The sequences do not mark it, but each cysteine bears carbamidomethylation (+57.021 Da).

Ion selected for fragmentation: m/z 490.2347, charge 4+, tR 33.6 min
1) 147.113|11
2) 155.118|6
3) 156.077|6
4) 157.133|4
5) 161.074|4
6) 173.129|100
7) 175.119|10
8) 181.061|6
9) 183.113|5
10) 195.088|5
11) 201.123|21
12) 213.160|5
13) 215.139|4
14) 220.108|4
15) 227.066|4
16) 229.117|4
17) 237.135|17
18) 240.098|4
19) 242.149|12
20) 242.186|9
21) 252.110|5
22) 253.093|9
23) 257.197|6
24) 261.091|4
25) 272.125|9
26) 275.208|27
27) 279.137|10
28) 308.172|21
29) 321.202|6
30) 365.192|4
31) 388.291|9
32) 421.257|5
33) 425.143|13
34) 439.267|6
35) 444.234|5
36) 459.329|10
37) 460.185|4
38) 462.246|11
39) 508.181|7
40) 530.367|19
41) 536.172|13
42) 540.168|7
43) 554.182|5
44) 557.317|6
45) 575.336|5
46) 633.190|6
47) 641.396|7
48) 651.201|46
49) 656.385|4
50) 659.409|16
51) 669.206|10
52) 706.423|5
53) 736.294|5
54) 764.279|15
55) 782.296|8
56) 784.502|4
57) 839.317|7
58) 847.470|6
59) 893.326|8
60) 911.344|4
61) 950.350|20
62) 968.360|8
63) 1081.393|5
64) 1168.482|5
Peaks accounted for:
173.129 a2
275.208 y2
201.123 b2
530.367 y5
659.409 y6
425.143 DGDH internal
147.113 y1
459.329 y4
388.291 y3
272.125 EAA internal
641.396 y6-H2O
847.470 y8
321.202 y6-H2O²⁺
257.197 y2-H2O
736.294 b7-H2O
183.113 b2-H2O
1168.482 b11
Likeliest peptide: TVEDGDHDLEGMEAAIKK
Probability: 99%
Modified residues: none
Molecular formula: C81H132N22O32S
Monoisotopic mass: 1956.9099 Da
Explained intensity: 42%
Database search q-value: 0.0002
Observed mass: 1956.910 Da
Termini: one end was not made by the enzyme

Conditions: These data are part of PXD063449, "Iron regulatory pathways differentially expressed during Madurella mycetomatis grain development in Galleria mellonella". Sample species: Madurella mycetomatis. Digestion of the proteins employed trypsin. Instrument = Q Exactive; fragmentation = HCD.